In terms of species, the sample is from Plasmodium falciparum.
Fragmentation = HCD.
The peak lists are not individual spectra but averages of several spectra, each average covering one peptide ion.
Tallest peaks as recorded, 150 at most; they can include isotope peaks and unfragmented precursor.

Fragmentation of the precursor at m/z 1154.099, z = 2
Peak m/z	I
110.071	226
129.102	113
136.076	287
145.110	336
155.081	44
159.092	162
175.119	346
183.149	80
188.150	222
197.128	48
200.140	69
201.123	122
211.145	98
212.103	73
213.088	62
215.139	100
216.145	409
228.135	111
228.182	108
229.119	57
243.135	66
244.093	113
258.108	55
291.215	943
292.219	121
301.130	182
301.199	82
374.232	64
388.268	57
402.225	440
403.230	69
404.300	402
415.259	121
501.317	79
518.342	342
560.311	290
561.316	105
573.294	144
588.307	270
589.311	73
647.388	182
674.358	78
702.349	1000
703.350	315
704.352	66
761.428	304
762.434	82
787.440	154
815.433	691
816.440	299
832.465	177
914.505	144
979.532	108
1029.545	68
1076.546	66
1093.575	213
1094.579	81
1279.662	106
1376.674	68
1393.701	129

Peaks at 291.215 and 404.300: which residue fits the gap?
The residue mass of leucine or isoleucine (L/I) is 113.084, which matches the gap of 113.085.

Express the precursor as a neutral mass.
2306.183 Da [(m/z − 1.00728) × 2].

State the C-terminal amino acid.
K (lysine).

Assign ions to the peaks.
y1 (291.215), y2 (404.300), y3 (518.342), y4 (647.388), y5 (761.428), y6 (832.465), y7 (979.532), y8 (1093.575), y9 (1279.662), y10 (1393.701), b1 (216.145), b2 (402.225), b3 (588.307), b4 (702.349), b5 (815.433), b6 (914.505), y3-17 (501.317), y8-17 (1076.546), y10-17 (1376.674), a1 (188.150), a2 (374.232), a3 (560.311), a4 (674.358), a5 (787.440), internal NL-28 (200.140), internal NL (228.135), internal NE (244.093), internal WN (301.130), immonium W (159.092), intact tag (145.110), y1 iso1 (292.219), b2 iso1 (403.230), a3 iso1 (561.316), b3 iso1 (589.311), b4 iso1 (703.350), b4 iso2 (704.352), y5 iso1 (762.434), b5 iso1 (816.440), y8 iso1 (1094.579)

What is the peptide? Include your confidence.
1. (+144.10)-AWWNLVNWNFANENLK(+144.10) (prob. 0.99)

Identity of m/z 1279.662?
That peak, m/z 1279.662, is y9: the last 9 residues (WNFANENLK), charge 1+.